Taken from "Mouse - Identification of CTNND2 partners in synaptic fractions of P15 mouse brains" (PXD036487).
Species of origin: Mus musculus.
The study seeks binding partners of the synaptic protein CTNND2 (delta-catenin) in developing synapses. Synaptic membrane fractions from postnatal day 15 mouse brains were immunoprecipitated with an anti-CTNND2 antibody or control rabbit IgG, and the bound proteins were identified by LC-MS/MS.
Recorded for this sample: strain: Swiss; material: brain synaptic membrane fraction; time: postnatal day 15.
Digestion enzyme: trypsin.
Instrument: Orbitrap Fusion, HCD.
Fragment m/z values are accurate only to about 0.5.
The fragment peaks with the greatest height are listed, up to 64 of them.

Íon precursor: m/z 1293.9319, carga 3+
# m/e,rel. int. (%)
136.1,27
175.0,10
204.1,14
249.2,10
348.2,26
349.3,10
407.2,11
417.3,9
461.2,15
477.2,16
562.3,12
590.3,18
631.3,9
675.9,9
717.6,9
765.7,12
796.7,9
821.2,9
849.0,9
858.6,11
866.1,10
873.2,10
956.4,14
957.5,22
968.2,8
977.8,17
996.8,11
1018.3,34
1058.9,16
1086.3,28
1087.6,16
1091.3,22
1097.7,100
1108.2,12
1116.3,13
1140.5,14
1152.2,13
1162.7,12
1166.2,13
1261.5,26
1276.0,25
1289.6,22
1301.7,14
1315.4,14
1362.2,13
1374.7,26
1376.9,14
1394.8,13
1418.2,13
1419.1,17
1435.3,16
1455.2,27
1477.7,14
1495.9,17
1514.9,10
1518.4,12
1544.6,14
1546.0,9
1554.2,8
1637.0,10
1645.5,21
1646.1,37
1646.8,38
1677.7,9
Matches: unknown